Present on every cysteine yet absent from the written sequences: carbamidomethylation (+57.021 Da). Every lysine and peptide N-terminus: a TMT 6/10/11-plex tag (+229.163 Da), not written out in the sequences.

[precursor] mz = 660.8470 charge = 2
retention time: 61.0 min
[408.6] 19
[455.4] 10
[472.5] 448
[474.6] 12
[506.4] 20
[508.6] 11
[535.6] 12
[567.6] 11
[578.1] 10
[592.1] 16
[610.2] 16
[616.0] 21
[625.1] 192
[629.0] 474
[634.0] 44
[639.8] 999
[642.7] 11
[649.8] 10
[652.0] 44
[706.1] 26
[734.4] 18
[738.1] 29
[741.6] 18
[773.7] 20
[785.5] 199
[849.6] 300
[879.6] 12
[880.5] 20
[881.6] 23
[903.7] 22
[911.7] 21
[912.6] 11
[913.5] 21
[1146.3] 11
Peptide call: MLM(ox)LDPAER - likely; alternatively M(ox)LMLDPAER - unlikely
Protein match: Peripheral plasma membrane protein CASK (CASK, O14936)
Peak identities (first sequence):
472.5	y4
849.6	b5
652.0	p-H2O²⁺

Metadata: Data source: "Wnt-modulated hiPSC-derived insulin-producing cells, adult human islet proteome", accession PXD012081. This sample is of Homo sapiens origin. Conditions of this sample: run type: fraction series; material: hiPSC-derived pancreatic endocrine cells and adult pancreatic islets (mixed in TMT pool); extract: basic pH reversed-phase peptide fraction. The protein sample was treated with trypsin for digestion. How were the spectra acquired? On Orbitrap Fusion, using CID. The fragment scans are low resolution (about ±0.5 m/z).